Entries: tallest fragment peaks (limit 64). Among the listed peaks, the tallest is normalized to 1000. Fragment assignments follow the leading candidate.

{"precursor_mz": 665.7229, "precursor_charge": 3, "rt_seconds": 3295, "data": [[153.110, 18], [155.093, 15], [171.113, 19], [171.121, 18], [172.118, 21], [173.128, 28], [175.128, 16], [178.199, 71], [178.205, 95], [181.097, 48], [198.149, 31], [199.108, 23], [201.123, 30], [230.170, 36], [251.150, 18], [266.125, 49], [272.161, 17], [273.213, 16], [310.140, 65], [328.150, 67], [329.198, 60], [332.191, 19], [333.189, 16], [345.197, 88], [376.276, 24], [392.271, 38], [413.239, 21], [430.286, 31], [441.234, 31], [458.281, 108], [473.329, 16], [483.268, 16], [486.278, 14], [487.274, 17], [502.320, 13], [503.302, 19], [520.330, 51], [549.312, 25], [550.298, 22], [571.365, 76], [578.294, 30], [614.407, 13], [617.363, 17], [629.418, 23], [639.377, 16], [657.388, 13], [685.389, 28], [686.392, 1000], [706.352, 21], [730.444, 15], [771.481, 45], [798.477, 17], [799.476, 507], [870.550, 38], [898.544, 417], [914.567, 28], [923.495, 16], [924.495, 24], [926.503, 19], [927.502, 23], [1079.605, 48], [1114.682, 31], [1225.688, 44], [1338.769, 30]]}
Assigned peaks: -
Top candidate: no peptide assigned

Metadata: The specimen is from Mus musculus. Liver lysed in 8 M urea/TEAB, digested with LysC and trypsin, TMT 10-plex labelled, basic pH reverse-phase fractionation into 24 fractions, each run 2 h on Easy nLC 1200 with Orbitrap Fusion Lumos, HCD MS2. The sample: run type: fraction series; material: liver; genotype: Hlcs floxed; time: 24 h fasted; tmt mix: eGFP-injected control and iCre-injected Hlcs liver knockout; fraction: 1. The digest was prepared with trypsin. Instrument = Orbitrap Fusion Lumos; fragmentation = HCD.